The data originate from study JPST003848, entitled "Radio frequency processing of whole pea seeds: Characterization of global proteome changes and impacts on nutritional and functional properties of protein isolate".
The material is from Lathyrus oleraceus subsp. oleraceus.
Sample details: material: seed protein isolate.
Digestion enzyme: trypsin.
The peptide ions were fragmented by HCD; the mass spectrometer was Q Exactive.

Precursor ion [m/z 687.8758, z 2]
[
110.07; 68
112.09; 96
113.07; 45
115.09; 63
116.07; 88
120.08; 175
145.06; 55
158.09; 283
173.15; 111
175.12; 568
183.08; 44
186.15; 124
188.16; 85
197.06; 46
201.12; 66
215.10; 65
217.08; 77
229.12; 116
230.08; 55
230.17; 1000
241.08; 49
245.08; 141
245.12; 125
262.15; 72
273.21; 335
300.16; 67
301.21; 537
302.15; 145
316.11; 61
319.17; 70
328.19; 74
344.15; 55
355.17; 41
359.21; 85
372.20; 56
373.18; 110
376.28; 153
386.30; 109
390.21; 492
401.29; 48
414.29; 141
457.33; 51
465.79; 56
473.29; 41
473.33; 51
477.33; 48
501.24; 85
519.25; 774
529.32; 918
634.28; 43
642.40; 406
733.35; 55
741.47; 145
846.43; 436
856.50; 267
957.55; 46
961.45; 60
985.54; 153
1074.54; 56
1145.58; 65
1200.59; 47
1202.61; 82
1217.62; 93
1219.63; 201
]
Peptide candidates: {"[TMT6plex]-AIDLVDEAGSR": "secure, 99%"}
Elemental formula: C55[13C]4H100N15[15N]O21 | Calculated monoisotopic mass: 1373.7353 Da | Error: +1.2 ppm | Bonds covered: 10 of 10 | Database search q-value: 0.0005 | Measured neutral mass: 1373.737 Da | Order not shown by the fragments: none
Peak assignments: 112.09 imm(R-NH3) | 145.06 GS internal | 158.09 y1-NH3 | 175.12 y1 | 201.12 ID-CO internal | 215.10 VD internal | 217.08 DE-CO internal | 229.12 ID internal | 230.17 whole tag | 245.08 DE internal | 245.12 y2-NH3 | 262.15 y2 | 273.21 a1 | 301.21 b1 | 302.15 y3-NH3 | 316.11 DEA internal | 319.17 y3 | 328.19 DLV internal | 344.15 VDE internal | 372.20 y4-H2O | 373.18 y4-NH3 | 386.30 a2 | 390.21 y4 | 414.29 b2 | 501.24 y5-H2O | 519.25 y5 | 529.32 b3 | 634.28 y6 | 642.40 b4 | 733.35 y7 | 741.47 b5 | 846.43 y8 | 856.50 b6 | 961.45 y9 | 985.54 b7 | 1074.54 y10